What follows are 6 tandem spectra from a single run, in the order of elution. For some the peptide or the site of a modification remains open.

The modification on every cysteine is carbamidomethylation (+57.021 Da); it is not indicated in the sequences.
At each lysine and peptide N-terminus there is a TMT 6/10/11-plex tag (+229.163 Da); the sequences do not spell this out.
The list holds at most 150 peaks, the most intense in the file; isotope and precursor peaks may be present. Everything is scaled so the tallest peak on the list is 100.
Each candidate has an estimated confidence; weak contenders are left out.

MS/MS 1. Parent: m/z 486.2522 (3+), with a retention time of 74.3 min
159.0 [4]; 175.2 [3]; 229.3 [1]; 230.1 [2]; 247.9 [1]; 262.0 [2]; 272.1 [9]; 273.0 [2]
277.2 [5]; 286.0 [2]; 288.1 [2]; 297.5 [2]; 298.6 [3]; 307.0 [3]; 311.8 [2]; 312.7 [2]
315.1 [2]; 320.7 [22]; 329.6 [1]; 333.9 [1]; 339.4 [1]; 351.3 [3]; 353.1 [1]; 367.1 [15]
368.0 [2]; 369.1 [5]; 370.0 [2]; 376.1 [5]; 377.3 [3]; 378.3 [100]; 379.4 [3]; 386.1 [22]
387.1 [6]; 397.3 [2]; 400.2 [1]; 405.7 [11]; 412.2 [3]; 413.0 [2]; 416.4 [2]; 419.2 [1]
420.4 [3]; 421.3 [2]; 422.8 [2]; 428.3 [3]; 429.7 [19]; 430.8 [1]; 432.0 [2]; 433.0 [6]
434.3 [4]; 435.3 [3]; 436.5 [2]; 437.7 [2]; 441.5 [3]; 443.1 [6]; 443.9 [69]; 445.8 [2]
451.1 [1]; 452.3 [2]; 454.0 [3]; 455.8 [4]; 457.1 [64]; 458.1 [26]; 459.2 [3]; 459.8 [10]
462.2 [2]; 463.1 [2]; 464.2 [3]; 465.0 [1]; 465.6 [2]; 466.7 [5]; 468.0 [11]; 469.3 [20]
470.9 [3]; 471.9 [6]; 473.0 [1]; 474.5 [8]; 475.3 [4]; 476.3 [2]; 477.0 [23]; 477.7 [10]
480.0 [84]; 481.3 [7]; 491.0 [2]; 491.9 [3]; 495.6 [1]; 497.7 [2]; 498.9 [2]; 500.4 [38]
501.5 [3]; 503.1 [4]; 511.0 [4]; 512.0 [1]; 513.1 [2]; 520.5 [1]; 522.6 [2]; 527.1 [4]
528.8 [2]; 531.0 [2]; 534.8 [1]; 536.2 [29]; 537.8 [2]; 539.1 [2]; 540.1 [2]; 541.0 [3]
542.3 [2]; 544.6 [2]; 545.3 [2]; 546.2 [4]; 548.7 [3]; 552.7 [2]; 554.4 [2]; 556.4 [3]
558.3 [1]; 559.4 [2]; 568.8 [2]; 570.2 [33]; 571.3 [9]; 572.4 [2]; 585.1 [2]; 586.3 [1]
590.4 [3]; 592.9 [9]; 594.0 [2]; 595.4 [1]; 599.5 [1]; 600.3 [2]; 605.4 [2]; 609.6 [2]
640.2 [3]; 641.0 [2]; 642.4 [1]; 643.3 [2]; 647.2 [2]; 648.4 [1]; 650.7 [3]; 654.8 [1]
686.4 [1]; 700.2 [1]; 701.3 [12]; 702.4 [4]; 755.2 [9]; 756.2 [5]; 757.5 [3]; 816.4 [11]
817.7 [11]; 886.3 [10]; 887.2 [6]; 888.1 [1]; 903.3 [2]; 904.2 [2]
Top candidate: HWSDMLANPR as its M+1 isotope
Est. probability: 90%
Modifications: only the fixed ones | Intensity explained: 57% | Residues the ladder does not order: P9-R10
Fragment assignments:
immonium W: 159.0
y2: 272.1
b3 2+: 320.7
b1: 367.1
b1 iso1: 368.0
b4 2+: 378.3
y3: 386.1
y3 iso1: 387.1
b5 2+: 443.9
y4: 457.1
y4 iso1: 458.1
precursor-H2O 3+: 480.0
b6 2+: 500.4
y5: 570.2
y5 iso1: 571.3
b8 2+: 592.9
b3: 640.2
b3 iso1: 641.0
y6: 701.3
y6 iso1: 702.4
b4: 755.2
b4 iso1: 756.2
y7: 816.4
b5: 886.3
b5 iso1: 887.2
y8: 903.3

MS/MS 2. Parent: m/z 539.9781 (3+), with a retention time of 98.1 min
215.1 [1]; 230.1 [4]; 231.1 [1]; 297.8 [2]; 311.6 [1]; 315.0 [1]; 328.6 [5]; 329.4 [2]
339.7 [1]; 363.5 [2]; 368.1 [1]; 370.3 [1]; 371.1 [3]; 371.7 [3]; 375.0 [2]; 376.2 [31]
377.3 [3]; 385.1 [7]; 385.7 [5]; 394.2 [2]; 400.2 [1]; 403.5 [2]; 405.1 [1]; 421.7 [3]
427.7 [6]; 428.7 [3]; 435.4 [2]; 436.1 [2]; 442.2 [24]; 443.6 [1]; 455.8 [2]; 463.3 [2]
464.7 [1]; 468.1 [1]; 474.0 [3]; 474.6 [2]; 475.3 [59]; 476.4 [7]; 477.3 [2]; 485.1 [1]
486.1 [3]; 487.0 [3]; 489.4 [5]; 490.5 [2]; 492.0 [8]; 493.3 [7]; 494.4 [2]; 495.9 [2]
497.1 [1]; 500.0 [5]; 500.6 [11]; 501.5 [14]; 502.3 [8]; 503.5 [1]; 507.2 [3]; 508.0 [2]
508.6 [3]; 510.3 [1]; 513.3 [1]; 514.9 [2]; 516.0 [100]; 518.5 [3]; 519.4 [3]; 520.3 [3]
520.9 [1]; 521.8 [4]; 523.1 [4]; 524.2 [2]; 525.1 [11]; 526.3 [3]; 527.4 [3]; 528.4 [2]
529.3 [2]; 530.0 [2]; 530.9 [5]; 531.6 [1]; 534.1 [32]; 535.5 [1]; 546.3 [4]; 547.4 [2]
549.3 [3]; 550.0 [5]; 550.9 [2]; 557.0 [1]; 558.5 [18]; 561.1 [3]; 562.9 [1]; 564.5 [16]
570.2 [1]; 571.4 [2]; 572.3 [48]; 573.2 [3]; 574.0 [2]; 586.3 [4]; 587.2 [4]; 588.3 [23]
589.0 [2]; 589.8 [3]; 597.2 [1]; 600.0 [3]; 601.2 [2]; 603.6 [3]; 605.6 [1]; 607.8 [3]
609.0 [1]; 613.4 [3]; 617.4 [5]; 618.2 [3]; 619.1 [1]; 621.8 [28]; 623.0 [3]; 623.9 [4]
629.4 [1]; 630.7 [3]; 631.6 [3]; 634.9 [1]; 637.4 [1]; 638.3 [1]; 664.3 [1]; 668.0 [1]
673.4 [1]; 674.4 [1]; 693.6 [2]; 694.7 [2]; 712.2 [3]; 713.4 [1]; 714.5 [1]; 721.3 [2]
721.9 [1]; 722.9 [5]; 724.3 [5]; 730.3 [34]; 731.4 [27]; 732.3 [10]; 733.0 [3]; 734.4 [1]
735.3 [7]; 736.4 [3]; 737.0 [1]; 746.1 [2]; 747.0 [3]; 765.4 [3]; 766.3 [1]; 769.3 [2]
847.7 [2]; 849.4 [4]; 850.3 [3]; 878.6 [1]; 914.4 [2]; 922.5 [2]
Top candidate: EHCLNFIVK
Est. probability: 95%
Modifications: only the fixed ones | Intensity explained: 45% | Protein match: Leucine-zipper-like transcriptional regulator 1 (Lztr1, Q9CQ33) | Residues the ladder does not order: E1-L4
Fragment assignments:
y1: 376.2
y1 iso1: 377.3
b5 2+: 442.2
y2: 475.3
y2 iso1: 476.4
b6 2+: 516.0
precursor-H2O 3+: 534.1
b7 2+: 572.3
y3: 588.3
b8 2+: 621.8
y4: 735.3
y4 iso1: 736.4
b4: 769.3
y5: 849.4

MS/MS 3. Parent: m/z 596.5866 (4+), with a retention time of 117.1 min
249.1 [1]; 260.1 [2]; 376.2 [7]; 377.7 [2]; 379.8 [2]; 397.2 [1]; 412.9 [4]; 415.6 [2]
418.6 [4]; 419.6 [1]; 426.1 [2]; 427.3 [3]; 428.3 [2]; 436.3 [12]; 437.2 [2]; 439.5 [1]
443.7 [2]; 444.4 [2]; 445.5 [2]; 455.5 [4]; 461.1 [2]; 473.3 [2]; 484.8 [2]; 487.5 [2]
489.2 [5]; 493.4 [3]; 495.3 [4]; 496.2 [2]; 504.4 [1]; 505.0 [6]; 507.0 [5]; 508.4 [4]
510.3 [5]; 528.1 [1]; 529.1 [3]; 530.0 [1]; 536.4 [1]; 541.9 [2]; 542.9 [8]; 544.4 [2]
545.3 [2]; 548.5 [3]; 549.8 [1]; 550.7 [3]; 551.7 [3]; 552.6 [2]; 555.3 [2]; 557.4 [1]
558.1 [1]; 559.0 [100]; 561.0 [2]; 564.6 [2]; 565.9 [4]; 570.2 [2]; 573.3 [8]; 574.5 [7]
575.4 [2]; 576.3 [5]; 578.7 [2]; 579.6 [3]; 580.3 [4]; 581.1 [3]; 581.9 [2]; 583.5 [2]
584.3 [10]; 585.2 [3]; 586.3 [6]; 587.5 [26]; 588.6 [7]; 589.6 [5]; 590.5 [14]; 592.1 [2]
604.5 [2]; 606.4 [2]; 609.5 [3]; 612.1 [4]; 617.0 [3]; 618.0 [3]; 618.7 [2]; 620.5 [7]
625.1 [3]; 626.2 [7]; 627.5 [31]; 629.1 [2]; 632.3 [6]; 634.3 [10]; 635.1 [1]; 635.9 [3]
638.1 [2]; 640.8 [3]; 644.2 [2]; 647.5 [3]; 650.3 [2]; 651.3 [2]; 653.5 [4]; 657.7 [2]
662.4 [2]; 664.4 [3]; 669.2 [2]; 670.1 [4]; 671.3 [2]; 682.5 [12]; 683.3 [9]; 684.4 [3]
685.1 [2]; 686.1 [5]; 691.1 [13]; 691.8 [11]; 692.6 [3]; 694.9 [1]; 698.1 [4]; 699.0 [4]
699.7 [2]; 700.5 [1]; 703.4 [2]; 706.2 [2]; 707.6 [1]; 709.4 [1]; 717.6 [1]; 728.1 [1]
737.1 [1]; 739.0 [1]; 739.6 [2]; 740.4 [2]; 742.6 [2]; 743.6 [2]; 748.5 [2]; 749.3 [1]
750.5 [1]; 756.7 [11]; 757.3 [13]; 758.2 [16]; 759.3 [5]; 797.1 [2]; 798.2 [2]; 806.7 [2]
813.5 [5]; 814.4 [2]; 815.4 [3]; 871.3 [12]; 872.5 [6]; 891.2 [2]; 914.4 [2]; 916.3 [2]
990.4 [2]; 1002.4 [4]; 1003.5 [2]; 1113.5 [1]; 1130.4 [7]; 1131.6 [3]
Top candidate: TLEGQLMQHPGLGIPRPGPR
Est. probability: 95%
Modifications: only the fixed ones | Intensity explained: 36% | Protein match: Unconventional myosin-XVIIIa (Myo18a, Q9JMH9) | Residues the ladder does not order: T1-E3, G4-Q5, P10-R20
Fragment assignments:
b6 2+: 436.3
y11 2+: 559.0
b3: 573.3
y12 2+: 627.5
b9 2+: 634.3
b10 2+ or y13-H2O 2+: 682.5
y13 2+: 691.1
y14 2+: 757.3
b5: 758.2
b5 iso1: 759.3
b6: 871.3
b6 iso1: 872.5
b8: 1130.4
b8 iso1: 1131.6

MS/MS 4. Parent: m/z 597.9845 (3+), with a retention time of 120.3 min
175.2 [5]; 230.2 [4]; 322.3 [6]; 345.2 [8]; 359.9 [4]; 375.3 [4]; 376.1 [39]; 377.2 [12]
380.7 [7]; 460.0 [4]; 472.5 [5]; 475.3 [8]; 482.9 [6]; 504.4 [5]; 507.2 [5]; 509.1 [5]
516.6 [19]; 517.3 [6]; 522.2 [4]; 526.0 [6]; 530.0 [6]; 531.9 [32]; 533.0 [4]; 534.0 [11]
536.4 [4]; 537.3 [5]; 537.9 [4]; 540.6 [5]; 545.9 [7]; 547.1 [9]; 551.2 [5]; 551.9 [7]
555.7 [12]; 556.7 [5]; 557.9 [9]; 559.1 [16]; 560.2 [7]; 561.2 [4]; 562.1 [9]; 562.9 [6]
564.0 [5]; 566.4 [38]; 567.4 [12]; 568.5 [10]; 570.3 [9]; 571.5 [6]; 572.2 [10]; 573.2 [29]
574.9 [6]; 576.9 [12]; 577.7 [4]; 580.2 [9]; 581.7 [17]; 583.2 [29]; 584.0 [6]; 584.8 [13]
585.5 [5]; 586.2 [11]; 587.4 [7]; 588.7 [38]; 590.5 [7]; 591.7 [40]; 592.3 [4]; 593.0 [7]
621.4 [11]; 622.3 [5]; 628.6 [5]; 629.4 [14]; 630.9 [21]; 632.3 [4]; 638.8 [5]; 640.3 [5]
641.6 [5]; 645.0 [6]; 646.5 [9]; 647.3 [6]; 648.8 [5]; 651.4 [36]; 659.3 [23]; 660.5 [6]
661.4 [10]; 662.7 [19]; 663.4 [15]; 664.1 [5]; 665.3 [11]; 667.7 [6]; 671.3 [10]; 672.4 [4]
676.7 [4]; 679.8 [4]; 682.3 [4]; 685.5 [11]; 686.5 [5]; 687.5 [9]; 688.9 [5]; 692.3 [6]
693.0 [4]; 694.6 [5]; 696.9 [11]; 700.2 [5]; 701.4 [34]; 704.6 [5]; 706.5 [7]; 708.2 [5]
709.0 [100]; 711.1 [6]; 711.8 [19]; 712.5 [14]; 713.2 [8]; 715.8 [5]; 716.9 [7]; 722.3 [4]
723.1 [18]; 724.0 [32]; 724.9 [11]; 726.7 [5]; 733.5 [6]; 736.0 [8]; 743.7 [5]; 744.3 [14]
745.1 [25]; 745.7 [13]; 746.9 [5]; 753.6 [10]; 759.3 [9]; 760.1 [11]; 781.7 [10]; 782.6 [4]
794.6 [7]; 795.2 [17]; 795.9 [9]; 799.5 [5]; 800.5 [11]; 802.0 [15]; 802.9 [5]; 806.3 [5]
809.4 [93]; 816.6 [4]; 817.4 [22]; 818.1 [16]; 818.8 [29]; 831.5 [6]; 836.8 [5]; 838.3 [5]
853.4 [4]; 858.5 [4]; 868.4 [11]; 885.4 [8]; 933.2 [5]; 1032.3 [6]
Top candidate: not identified

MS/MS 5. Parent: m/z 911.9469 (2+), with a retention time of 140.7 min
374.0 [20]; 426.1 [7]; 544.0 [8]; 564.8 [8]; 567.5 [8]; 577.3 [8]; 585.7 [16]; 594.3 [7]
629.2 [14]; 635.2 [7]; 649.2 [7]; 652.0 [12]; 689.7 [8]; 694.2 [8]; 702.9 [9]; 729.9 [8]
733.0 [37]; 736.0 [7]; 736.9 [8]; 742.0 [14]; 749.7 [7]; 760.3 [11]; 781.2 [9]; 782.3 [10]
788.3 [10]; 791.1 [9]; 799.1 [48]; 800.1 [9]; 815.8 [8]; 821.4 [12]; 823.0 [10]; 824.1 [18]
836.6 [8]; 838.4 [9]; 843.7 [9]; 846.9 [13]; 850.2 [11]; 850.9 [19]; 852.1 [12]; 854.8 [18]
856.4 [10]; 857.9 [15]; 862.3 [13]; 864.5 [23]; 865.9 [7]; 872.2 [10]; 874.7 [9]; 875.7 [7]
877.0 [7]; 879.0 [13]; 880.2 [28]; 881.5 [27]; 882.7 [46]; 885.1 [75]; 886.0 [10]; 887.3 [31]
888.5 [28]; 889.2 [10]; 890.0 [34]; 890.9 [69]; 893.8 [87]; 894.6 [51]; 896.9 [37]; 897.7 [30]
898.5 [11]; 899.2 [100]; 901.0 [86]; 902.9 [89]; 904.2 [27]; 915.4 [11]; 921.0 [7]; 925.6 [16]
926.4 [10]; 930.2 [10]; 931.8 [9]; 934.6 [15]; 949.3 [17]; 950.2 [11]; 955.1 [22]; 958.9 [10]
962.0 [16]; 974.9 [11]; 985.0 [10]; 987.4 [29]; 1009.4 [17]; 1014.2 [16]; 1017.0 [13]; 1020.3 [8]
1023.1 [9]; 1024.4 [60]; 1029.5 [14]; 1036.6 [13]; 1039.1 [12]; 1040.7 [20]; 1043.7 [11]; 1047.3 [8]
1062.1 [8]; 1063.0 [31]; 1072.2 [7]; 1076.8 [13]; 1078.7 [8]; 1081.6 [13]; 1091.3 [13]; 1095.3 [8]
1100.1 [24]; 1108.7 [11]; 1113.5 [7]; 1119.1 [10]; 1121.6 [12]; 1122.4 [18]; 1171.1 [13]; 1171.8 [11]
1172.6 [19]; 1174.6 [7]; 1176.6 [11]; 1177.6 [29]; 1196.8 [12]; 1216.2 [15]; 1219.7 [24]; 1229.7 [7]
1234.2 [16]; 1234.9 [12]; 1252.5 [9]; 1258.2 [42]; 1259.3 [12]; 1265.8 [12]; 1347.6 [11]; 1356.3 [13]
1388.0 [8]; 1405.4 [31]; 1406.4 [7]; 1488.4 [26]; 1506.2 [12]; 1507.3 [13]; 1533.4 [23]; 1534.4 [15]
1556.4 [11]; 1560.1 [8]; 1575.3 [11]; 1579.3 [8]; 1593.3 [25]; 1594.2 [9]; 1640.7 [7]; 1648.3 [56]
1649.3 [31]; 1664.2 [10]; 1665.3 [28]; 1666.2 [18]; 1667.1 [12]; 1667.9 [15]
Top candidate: STFSFGSFSGLGEDR
Est. probability: 90%
Modifications: only the fixed ones | Intensity explained: 17% | Residues the ladder does not order: S1-T2, S9-L11, G12-E13, D14-R15
Fragment assignments:
b4: 652.0
y13-H2O 2+: 694.2
y7: 733.0
b5-H2O: 781.2
b5: 799.1
b5 iso1: 800.1
b6: 856.4
y8: 880.2
precursor-H2O 2+: 902.9
y10: 1024.4
b8-H2O: 1072.2
y11: 1171.1
y12: 1258.2
y12 iso1: 1259.3
b11: 1347.6
y13: 1405.4
y13 iso1: 1406.4
b13: 1533.4
b13 iso1: 1534.4

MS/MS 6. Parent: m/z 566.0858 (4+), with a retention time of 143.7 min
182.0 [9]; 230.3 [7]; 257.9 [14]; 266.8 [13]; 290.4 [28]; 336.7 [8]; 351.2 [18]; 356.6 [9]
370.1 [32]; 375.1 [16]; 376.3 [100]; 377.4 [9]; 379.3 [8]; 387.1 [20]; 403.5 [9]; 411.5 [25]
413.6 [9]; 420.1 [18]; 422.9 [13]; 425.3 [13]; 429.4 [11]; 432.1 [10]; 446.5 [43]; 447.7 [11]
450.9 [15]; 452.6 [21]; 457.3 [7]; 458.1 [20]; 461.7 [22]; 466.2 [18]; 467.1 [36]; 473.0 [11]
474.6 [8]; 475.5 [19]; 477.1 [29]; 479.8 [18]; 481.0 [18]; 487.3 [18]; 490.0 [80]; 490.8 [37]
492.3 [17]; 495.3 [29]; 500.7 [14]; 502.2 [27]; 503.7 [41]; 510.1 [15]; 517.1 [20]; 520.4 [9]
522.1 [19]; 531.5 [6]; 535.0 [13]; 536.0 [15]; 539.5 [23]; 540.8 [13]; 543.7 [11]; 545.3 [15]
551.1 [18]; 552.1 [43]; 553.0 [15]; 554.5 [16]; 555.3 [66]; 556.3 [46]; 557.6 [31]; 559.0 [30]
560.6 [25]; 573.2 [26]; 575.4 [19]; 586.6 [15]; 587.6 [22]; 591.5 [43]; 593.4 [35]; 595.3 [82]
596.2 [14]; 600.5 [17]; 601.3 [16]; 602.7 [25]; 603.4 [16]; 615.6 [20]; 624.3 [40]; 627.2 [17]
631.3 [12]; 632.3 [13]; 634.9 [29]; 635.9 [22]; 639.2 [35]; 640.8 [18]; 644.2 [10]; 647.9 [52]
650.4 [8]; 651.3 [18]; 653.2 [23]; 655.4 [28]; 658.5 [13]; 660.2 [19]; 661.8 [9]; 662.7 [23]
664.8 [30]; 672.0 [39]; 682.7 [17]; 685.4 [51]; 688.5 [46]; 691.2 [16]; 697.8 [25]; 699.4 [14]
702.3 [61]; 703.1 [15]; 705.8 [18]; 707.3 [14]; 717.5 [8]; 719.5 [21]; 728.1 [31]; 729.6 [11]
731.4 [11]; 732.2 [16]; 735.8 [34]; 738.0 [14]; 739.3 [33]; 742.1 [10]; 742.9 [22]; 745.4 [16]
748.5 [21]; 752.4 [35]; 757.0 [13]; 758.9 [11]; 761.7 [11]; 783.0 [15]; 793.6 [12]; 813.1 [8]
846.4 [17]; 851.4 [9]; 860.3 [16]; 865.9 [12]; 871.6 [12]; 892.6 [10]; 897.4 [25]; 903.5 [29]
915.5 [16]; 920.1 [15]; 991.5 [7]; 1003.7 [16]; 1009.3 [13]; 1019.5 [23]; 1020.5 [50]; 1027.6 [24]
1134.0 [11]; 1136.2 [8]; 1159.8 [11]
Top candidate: unassigned

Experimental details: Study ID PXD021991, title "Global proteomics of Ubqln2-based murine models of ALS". The study's record names Homo sapiens and Mus musculus. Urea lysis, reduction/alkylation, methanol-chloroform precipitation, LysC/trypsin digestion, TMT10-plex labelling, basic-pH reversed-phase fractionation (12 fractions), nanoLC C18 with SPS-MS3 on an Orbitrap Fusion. Recorded for this sample: material: hippocampus; tmt channels: Ubqln2 knockout and wild type littermates mixed; method: TMT10-plex SPS-MS3, Orbitrap Fusion; fraction: 12. The protein sample was treated with trypsin for digestion. Fragmentation = CID. Fragment tolerance: 0.5 m/z.